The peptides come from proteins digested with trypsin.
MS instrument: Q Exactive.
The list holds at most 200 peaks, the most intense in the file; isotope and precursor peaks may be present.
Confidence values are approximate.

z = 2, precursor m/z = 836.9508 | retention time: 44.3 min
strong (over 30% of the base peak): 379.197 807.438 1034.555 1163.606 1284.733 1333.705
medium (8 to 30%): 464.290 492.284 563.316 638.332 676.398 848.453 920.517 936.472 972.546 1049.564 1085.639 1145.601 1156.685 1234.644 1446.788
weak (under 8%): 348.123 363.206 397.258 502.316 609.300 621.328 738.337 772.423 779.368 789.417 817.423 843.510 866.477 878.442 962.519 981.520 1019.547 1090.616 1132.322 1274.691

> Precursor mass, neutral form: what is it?
1671.887 Da, from (m/z − 1.00728) × 2.

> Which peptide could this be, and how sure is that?
1) EPLGIENIMLSSLEK (high, 99%)

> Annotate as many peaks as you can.
| m/z | ion |
|---|---|
| 1163.61 | y10 |
| 1333.71 | y12 |
| 1034.56 | y9 |
| 807.44 | y7 |
| 379.20 | b4-H2O |
| 563.32 | y5 |
| 1145.60 | y10-H2O |
| 920.52 | y8 |
| 1446.79 | y13 |
| 676.40 | y6 |
| 492.28 | b5-H2O |
| 848.45 | b8-H2O |
| 621.33 | b6-H2O |
| 772.42 | y14++ |
| 866.48 | b8 |
| 789.42 | y7-H2O |

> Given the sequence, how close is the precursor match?
Theoretical m/z = 836.9449, thus error = +7.0 ppm.

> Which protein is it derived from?
(thale cress) hypothetical protein (AT9943_LOCUS7030, A0A7G2EB12), residues 282 to 296; number of other genes with the same peptide: 2.

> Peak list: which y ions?
y5, y6, y7, y8, y9, y10, y12, y13 and y14.